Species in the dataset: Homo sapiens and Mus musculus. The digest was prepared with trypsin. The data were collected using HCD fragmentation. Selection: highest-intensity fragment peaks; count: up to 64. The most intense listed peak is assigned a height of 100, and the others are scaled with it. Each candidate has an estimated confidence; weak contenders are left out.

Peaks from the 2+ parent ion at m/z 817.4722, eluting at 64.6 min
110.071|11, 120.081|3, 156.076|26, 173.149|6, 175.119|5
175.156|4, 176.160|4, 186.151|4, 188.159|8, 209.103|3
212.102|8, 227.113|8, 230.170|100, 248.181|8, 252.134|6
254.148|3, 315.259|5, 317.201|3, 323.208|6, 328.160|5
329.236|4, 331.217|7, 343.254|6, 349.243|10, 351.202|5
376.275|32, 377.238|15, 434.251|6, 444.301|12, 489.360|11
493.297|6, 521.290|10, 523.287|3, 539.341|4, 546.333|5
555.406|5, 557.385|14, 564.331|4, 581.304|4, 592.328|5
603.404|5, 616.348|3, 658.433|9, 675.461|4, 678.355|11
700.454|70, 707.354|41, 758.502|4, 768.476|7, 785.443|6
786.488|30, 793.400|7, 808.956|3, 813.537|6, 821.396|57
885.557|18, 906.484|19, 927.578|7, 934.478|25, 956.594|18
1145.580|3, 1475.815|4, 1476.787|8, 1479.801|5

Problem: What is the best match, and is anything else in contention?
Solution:
#1 (tmt)-FGSADNIPNLK(tmt) [99%]

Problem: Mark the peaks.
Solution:
- tag ion, 230.17
- y4, 700.45
- b6, 821.40
- b5, 707.35
- y1, 376.28
- b7, 934.48
- a7, 906.48
- b1, 377.24
- y2, 489.36
- a1, 349.24
- b3, 521.29
- internal-PN, 212.10
- a6, 793.40
- y6, 927.58
- y5, 813.54
- a3, 493.30
- y3, 603.40
- b4, 592.33
- a4, 564.33
- b9, 1145.58
- precursor-NH3++, 808.96
- imm(F), 120.08

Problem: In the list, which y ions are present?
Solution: y1, y2, y3, y4, y5 and y6.